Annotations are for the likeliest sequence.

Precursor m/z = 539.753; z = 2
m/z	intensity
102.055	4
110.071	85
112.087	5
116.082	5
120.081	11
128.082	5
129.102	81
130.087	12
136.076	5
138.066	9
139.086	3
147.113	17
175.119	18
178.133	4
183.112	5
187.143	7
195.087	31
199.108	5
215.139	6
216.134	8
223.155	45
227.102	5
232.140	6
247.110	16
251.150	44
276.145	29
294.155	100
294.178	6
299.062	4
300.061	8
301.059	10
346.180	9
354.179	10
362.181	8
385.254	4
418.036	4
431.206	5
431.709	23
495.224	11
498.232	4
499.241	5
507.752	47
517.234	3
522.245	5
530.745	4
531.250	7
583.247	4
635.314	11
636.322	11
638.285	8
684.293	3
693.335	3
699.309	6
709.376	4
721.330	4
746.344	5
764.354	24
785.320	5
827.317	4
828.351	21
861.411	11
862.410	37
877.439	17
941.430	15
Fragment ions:
147.11 y1
294.18 y2
498.23 y4
699.31 y6
828.35 y7
941.43 y8
251.15 b2
638.29 b6
785.32 b7
129.10 y1-H2O
130.09 y1-NH3
635.31 y6-CH4SO
764.35 y7-CH4SO
877.44 y8-CH4SO
362.18 b3-H2O
223.16 a2
507.75 parent-CH4SO²⁺
530.75 parent-H2O²⁺
102.06 immonium E
110.07 immonium H
120.08 immonium F
Candidates, best first:
1) HLESNGM[+15.9949]FK, 99%
Modifications: oxidation on M7
Molecular formula: C46H71N13O15S
Calculated mass: 1077.4913 Da
Backbone bonds with an ion: 7 of 8
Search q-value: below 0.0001
Neutral mass: 1077.491 Da

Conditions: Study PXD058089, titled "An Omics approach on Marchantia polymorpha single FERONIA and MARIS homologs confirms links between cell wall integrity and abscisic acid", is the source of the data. Sample from Marchantia polymorpha. Sample details: run type: fraction series; material: thallus with rhizoids; pooled conditions: Tak-1, Tak-2, Mpfer-1, Mpmri-1; extract: strong cation exchange fractionation; fraction: SCX fraction 8. The protease here was trypsin. The measurements used Q Exactive Plus as the mass spectrometer and HCD for fragmentation.